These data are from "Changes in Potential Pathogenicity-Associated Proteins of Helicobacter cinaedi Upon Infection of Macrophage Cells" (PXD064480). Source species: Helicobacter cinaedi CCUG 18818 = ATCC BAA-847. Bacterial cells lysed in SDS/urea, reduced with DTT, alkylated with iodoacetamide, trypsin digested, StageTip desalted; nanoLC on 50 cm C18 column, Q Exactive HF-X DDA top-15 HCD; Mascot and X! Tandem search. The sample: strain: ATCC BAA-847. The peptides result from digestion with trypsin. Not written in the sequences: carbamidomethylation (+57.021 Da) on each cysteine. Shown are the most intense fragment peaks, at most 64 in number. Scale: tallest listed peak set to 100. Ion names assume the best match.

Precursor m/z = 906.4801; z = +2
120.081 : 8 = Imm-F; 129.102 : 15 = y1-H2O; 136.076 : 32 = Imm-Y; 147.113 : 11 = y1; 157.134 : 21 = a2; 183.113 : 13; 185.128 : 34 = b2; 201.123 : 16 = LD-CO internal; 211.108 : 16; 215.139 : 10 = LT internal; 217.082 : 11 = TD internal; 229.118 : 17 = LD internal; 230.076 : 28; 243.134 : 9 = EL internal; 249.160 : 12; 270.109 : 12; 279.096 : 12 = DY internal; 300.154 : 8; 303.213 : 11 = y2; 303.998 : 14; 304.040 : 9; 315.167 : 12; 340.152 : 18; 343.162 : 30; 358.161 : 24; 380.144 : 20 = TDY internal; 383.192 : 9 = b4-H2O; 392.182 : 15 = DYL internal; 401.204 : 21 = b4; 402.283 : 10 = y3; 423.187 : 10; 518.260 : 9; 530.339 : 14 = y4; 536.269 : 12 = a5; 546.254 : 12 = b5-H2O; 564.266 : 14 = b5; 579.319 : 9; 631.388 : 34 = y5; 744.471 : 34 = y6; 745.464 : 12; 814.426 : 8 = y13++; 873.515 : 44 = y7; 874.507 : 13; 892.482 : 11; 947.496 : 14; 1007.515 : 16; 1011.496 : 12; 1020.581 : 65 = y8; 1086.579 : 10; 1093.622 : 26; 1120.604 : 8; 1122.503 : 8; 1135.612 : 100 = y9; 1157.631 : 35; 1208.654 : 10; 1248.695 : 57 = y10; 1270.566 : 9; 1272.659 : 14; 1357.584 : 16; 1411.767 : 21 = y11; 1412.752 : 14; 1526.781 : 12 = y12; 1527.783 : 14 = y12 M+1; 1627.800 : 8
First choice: LATDYLDFELTQVRK (0.99)
Mods: none | Mass error: -0.5 ppm | Protein: cysteine desulfurase (nifS, A0AAI8QG93) | Position in protein: 255-269 | Organism: Helicobacter cinaedi | Observed mass: 1810.946 Da